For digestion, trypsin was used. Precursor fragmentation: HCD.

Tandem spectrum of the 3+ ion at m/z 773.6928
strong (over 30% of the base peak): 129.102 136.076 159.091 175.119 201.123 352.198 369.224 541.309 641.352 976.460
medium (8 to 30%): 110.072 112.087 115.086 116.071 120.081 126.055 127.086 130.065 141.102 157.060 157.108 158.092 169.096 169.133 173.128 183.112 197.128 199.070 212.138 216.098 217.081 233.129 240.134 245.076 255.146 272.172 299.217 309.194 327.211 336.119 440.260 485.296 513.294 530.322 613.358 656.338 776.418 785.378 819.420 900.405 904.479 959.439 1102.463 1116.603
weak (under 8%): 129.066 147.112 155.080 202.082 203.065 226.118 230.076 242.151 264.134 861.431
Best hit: RGIWQYGDIQSDDEDTAPPR (very strong)
Modified residues: none
Monoisotopic mass: 2318.0564 Da
Precursor mass error: +0.1 ppm
Backbone bonds with an ion: 14 of 19
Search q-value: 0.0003
Precursor neutral mass: 2318.057 Da
Order not shown by the fragments: R1-I3, Y6-G7, I9-Q10, S11-D12
Fragment annotation: 112.087: imm(R-NH3) | 136.076: imm(Y) | 141.102: internal AP-CO | 157.108: y1-H2O | 158.092: y1-NH3 | 159.091: imm(W) | 169.096: internal AP | 175.119: y1 | 199.070: internal DT-H2O | 203.065: internal SD | 216.098: internal QS | 217.081: internal DT | 242.151: internal IQ | 245.076: internal DE | 255.146: y2-NH3 | 272.172: y2 | 299.217: a3 | 327.211: b3 | 336.119: internal YGD | 352.198: y3-NH3 | 369.224: y3 | 440.260: y4 | 485.296: a4 | 513.294: b4 | 541.309: y5 | 613.358: a5 | 641.352: b5 | 656.338: y6 | 785.378: y7 | 861.431: b7 | 900.405: y8 | 959.439: b8-NH3 | 976.460: b8 | 1102.463: y10